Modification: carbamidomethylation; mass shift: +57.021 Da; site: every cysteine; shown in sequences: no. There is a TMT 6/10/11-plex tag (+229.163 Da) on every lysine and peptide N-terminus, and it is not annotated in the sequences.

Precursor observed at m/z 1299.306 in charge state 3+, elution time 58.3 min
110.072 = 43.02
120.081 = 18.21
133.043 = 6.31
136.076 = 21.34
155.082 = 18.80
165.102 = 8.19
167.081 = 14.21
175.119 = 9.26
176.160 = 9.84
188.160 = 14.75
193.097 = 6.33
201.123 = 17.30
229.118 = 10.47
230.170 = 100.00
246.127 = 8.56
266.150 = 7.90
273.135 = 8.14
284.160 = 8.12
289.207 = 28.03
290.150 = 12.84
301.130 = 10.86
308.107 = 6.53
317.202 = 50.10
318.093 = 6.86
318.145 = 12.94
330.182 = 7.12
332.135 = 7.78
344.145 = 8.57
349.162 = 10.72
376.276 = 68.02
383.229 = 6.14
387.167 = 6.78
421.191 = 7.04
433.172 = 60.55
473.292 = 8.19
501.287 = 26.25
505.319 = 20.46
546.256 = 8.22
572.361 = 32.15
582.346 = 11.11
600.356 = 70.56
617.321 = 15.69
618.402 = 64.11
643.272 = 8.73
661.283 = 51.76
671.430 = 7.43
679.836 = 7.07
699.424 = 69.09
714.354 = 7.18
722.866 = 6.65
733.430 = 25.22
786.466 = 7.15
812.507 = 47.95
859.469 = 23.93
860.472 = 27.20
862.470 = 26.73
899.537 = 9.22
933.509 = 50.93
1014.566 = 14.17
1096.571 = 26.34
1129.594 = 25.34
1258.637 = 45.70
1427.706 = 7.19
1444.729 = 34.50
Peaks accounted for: 376.276: y1 +K; 505.319: y2 +E; 618.402: y3 +L; 733.430: y4 +D; 862.470: y5 +E; 933.509: y6 +A; 1096.571: y7 +Y; 617.321: y8^2+ +H; 1444.729: y10 +PN; 722.866: y10^2+; 317.202: b1 +S; 501.287: b3 +PS; 600.356: b4 +V; 699.424: b5 +V; 812.507: b6 +I; 899.537: b7 +S; 1014.566: b8 +D; 1129.594: b9 +D; 1258.637: b10 +E; 1427.706: y10-NH3; 714.354: y10-NH3^2+; 582.346: b4-H2O; 289.207: a1; 473.292: a3; 572.361: a4; 671.430: a5; 155.082: internal PG; 201.123: internal IS; 229.118: internal DL; 266.150: internal PSV-H2O; 273.135: internal HY-CO; 284.160: internal PSV; 301.130: internal HY; 308.107: internal FC; 318.093: internal SDD; 318.145: internal PGY; 344.145: internal DLD; 349.162: internal PNH; 383.229: internal PSVV; 421.191: internal LFC; 433.172: internal PGYD; 546.256: internal PGYDL; 661.283: internal PGYDLD; 110.072: imm(H); 120.081: imm(F); 133.043: imm(C(cam)); 136.076: imm(Y); 230.170: cleaved tag
Peptide matches:
1) SPSVVISDDEPGYDLDLFCIPNHYAEDLEK (confidence 0.99)
Modifications: only the fixed ones
Molecular formula: C168[13C]8H265N37[15N]2O58S
Matched intensity: 87%
Bonds covered: 18 of 29
Species: Mus musculus
Observed mass: 3894.896 Da
Residues the ladder does not order: P2-S3, P11-I20, P21-N22

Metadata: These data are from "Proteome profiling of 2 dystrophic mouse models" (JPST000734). Species of origin: Mus musculus. Experimental condition: strain: C57BL/6 background; material: tibialis anterior muscle; health: mixed: healthy and Duchenne muscular dystrophy models; multiplexed genotypes: wild type, mdx, mdx52 (3 mice each); fraction: IEF fraction 09. The peptides result from digestion with trypsin. MS2 spectra: HCD, acquired on Q Exactive.